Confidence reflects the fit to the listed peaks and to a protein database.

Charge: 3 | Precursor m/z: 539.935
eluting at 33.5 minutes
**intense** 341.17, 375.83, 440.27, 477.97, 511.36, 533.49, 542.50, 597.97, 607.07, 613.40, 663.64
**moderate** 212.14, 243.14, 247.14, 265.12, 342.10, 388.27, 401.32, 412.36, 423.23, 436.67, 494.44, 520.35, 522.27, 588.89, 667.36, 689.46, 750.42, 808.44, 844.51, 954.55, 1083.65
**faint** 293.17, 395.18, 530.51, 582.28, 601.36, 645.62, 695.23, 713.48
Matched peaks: {"401.32": "y(3)+ +LLR", "613.40": "y(5)+ +PD", "750.42": "y(6)+ +H", "375.83": "y(6)++", "954.55": "y(8)+ +GF", "477.97": "y(8)++", "1083.65": "y(9)+ +E", "542.50": "y(9)++", "607.07": "y(10)++ +E", "663.64": "y(11)++ +L", "293.17": "b(2)+ +EY", "388.27": "b(3)-H2O+", "494.44": "b(8)-H2O++", "713.48": "b(12)-H2O++", "265.12": "a(2)+"}
Match: EYLEEGFHPDLLR
Confidence: near certain, 99%
Modified residues: none | Matched intensity: 50% | Observed mass: 1616.783 Da | Order not shown by the fragments: E1-Y2, G6-F7, P9-D10, L11-R13

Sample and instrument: Sample details: run type: fraction series; organism: Candidatus Nanohaloarchaeum antarcticus with Halorubrum lacusprofundi (enrichment co-culture); material: cells (whole cell protein extract); extract: SDS-PAGE gel slice, in-gel trypsin digest; fraction: gel slice 95-175 kDa. Protease: trypsin. Instrument for these spectra: Orbitrap Fusion Lumos. Fragments were measured at unit resolution, so match them within 0.5 m/z.